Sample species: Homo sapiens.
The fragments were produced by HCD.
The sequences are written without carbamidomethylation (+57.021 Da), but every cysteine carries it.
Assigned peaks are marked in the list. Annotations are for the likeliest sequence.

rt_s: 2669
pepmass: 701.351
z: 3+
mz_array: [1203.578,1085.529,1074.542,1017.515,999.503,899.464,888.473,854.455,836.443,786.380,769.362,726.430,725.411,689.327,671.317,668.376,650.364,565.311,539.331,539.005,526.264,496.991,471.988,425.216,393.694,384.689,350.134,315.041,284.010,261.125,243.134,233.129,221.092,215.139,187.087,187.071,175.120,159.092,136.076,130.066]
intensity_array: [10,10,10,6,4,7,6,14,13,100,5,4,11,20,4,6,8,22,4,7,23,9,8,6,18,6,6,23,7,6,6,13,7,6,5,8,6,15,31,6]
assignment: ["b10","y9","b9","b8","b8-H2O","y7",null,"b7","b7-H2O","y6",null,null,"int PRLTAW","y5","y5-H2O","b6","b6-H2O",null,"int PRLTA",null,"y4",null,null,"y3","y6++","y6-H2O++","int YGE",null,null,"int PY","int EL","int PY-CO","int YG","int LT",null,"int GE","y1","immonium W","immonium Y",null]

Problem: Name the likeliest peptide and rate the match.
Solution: Q(deam)PRLTAWYGELPYTYSR
Conf.: firm, 99%